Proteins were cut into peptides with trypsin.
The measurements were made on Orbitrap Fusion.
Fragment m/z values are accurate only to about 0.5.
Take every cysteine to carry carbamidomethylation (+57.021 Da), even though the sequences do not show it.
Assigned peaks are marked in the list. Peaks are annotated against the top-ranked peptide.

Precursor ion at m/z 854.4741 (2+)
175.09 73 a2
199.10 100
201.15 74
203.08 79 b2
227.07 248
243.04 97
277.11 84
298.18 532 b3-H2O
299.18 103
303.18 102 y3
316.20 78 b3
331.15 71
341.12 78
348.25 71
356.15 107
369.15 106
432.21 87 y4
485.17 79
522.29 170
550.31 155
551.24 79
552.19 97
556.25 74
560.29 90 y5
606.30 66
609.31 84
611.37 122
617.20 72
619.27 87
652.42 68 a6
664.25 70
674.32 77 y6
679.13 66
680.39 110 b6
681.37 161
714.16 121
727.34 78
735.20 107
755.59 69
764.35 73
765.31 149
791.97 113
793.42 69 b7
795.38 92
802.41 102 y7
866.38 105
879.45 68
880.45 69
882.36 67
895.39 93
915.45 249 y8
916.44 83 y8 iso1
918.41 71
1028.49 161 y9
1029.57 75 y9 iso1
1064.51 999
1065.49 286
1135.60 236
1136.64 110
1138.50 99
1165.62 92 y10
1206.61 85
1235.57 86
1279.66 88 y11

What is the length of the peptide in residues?
15 residues.

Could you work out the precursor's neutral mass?
With 1.00728 as the proton mass, (m/z − 1.00728) × 2 = 1706.934 Da.

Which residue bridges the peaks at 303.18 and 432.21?
Peak-to-peak difference 129.03; matches glutamate (E), residue mass 129.04.

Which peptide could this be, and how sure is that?
TTLLNHILQNQEGVK
Estimated probability: 99%
Alternatives: none close

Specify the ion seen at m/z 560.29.
At m/z 560.29 the ion is y5, which denotes the last 5 residues (QEGVK), charge 1+.